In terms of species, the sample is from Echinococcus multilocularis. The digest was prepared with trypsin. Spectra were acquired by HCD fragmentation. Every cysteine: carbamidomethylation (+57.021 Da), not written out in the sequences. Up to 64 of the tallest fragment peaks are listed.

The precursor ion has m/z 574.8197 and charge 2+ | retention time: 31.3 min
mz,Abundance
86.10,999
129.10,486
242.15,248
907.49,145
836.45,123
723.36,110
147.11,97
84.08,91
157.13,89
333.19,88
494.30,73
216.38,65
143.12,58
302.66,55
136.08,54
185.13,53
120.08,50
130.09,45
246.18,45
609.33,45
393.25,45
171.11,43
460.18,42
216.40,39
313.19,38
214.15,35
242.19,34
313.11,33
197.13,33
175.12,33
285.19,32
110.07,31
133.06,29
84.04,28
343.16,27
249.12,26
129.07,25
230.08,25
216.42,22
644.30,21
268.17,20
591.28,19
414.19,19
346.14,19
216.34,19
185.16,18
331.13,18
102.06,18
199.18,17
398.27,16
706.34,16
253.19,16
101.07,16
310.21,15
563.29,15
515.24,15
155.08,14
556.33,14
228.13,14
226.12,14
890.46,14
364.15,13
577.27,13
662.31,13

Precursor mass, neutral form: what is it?
Taking the proton mass 1.00728 off the m/z and then multiplying by 2 gives 1147.625 Da.

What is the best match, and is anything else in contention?
1) AGIALNDTFVK, probability 99%

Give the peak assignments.
y1 = 147.11 | y2 = 246.18 | y3 = 393.25 | y4 = 494.30 | y5 = 609.33 | y6 = 723.36 | y7 = 836.45 | y8 = 907.49 | b2 = 129.07 | b3 = 242.15 | b4 = 313.19 | y1-18 = 129.10 | y1-17 = 130.09 | y6-17 = 706.34 | y8-17 = 890.46 | a2 = 101.07 | a3 = 214.15 | a4 = 285.19 | int GI-28 = 143.12 | int IA-28 = 157.13 | int GI = 171.11 | int IA = 185.13 | int LN = 228.13 | int ND = 230.08 | int TF = 249.12 | int NDT-18 = 313.11 | int NDT = 331.13 | int LND = 343.16 | int DTF-18 = 346.14 | int DTF = 364.15 | imm. K-17 = 84.08 | imm. L/I = 86.10 | imm. F = 120.08